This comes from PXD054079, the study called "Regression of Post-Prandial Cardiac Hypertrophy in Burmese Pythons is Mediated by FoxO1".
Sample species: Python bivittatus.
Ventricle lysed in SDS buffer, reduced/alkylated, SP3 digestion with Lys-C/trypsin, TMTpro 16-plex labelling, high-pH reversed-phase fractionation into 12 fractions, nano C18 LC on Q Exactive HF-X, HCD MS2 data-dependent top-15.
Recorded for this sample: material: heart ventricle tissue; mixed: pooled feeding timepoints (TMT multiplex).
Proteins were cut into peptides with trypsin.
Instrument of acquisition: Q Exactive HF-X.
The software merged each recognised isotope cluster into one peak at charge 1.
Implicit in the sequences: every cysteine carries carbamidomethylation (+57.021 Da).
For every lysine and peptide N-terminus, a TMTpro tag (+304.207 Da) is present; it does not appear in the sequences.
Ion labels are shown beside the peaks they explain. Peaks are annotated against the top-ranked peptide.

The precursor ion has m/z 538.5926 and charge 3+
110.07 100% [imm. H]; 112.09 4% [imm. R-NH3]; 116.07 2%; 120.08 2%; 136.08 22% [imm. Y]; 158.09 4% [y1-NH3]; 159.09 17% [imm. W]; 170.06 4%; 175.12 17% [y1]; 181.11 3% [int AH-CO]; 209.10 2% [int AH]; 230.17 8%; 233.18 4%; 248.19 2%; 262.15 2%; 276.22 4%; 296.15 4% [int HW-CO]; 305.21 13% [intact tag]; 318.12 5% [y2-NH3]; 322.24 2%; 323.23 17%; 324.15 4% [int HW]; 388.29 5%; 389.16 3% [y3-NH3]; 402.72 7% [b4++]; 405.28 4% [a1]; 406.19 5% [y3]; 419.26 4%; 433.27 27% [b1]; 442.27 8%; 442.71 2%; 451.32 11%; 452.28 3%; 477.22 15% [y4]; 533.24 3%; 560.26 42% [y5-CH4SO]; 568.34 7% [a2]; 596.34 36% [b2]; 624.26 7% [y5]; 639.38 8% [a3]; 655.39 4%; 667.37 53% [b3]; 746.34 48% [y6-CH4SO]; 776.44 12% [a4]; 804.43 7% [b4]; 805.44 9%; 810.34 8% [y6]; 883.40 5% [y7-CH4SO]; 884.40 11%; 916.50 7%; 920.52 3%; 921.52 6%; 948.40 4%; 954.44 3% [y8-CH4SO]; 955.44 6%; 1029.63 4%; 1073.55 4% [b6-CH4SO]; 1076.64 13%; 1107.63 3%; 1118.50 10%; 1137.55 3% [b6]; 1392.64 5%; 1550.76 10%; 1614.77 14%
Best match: QYAHWM[Oxidation]AACR - 99%
Modifications: oxidation on M6
Precursor mass error: -0.2 ppm
Share of listed intensity explained: 72%
Source protein: Fermitin family homolog 2 isoform X1 (FERMT2, A0A9F5IML7)
Species: Python bivittatus
Neutral mass: 1612.756 Da
Order not fixed by the main ion series: A8-C9